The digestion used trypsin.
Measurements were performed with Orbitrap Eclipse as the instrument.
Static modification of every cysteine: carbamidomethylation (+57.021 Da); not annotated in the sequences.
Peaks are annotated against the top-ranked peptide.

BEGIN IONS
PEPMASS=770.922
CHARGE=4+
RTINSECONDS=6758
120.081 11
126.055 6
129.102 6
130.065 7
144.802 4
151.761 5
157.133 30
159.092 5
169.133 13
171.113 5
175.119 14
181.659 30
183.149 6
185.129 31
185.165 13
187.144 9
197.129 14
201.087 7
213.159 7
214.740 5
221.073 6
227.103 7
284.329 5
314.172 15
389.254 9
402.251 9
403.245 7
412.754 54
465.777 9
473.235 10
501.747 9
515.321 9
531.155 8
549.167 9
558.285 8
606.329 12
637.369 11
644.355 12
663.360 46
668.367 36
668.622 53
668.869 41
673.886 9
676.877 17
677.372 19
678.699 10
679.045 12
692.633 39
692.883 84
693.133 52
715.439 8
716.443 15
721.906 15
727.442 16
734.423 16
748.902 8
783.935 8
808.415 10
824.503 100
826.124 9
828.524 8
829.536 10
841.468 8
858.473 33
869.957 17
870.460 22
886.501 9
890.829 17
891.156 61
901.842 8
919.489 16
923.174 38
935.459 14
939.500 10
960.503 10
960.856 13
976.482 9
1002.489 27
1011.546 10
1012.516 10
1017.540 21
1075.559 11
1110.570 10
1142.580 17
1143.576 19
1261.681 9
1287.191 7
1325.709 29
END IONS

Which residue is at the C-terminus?
Residue: arginine (R).

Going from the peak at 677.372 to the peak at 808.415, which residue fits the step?
The separation is 131.043, consistent with methionine (M) at residue mass 131.040.

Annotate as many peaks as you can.
157.13 a2
175.12 y1
185.13 b2
314.17 b3
473.24 y7++
501.75 y8++
558.29 y9++
606.33 y10-NH3++
663.36 y11++
677.37 y5
678.70 y19+++
692.63 y27++++
692.88 y27++++ isotope
693.13 y27++++ 2nd isotope
748.90 b16-H2O++
783.94 y14++
808.42 y6
826.12 y24+++
858.47 y25+++
869.96 y16++
870.46 y16++ isotope
890.83 y26+++
919.49 b10
923.17 y27+++
960.50 y18-NH3++
1002.49 y8
1017.54 y19++
1287.19 y25++
1325.71 y11

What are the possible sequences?
LAEPPPGSGLKPVVGDAGLPILGHMIEM(ox)LR
ID confidence: probable, 90%
Close rivals: LAEPPPGSGLKPVVGDAGLPILGHM(ox)IEMLR - outside chance, 10%
The site of the modification is ambiguous.